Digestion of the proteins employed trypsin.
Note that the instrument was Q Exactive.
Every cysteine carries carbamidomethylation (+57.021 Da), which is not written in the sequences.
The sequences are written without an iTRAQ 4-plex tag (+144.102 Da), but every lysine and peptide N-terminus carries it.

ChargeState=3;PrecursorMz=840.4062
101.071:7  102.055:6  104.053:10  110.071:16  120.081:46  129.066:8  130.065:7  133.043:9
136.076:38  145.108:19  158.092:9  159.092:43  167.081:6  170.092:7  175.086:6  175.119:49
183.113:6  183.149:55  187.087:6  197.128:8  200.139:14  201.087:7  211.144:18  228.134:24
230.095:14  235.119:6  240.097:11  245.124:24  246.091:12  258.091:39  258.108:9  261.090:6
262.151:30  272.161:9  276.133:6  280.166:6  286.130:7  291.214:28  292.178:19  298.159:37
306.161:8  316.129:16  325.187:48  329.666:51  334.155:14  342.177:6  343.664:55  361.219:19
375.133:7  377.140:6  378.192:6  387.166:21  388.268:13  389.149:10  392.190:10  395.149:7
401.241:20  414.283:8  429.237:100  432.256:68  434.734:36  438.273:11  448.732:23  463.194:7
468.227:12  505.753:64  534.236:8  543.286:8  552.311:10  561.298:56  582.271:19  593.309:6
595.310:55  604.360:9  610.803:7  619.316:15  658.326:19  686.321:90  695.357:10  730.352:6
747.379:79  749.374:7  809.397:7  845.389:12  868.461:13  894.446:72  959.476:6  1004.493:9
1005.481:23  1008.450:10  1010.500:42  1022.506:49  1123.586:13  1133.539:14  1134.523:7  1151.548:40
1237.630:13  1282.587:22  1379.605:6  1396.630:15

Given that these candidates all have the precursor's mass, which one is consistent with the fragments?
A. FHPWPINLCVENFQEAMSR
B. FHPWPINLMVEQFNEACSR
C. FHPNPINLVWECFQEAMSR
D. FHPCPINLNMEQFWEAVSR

Choose D, FHPCPINLNMEQFWEAVSR. Matched b and y ions: 4 for A, 4 for B, 4 for C and 22 for D.

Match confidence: almost certain, 99%
Fragment matches: imm. Q 101.07, imm. E 102.06, imm. M 104.05, imm. H 110.07, imm. F 120.08, imm. C(cam) 133.04, intact tag 145.11, y1-17 158.09, imm. W 159.09, y1 175.12, int PI-28 183.15, int IN-28 200.14, int EA 201.09, int PI 211.14, int IN 228.13, int PC-28 230.10, int HP 235.12, int EQ-18 240.10, y2-17 245.12, int NM 246.09, int PC 258.09, int EQ 258.11, int ME 261.09, y2 262.15, int QF 276.13, b1 292.18, int FW-28 306.16, int WE 316.13, int PIN 325.19, int FW 334.16, int NLN 342.18, b4^2 343.66, y3 361.22, int NME 375.13, int WEA 387.17, int MEQ 389.15, b5^2 392.19, int HPC 395.15, a2 401.24, b2 429.24, y4 432.26, int PINL 438.27, b6^2 448.73, int FWE 463.19, int PCPI 468.23, b7^2 505.75, int FWEA 534.24, y5-18 543.29, int PINLN 552.31, y5 561.30, int PCPIN 582.27, b9-17^2 610.80, b9^2 619.32, a4 658.33, b4 686.32, int PCPINL 695.36, y6-17 730.35, y6 747.38, y7 894.45, y8-18 1004.49, y8-17 1005.48, b7 1010.50, y8 1022.51, b8 1123.59, y9-18 1133.54, y9-17 1134.52, y9 1151.55, b9 1237.63, y10 1282.59, y11-17 1379.61, y11 1396.63